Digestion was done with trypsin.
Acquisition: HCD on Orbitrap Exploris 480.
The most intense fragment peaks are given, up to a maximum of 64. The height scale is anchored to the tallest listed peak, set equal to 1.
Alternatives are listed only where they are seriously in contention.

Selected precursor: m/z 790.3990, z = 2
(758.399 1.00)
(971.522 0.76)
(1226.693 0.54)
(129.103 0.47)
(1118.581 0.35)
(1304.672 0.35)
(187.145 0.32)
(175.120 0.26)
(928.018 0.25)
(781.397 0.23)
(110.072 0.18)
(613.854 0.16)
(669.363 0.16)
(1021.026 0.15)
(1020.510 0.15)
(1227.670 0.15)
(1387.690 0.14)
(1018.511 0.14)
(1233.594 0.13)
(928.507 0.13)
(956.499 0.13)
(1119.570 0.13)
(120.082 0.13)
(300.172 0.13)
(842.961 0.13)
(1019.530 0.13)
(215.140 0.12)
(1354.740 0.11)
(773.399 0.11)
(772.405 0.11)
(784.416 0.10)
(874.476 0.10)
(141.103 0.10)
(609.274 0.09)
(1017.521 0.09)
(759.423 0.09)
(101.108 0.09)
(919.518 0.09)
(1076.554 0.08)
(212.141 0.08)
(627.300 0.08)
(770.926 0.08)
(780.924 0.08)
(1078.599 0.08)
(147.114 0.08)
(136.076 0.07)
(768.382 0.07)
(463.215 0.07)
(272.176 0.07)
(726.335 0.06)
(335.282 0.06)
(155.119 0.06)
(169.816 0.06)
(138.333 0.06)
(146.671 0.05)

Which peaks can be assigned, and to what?
175.120: y1 +R
759.423: y7
874.476: y8 +D
971.522: y9 +P
1118.581: y10 +F
1233.594: y11 +D
1304.672: y12 +A
726.335: y13++ +M[+15.9949]
609.274: b5
300.172: y3-NH3
212.141: b2-CH4SO
1387.690: b13-H2O
101.108: a1
758.399: prec-CH4SO++
781.397: prec-H2O++
120.082: immonium F

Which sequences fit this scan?
KM[+15.9949]ADFPDEISLAAR
Match probability: 99%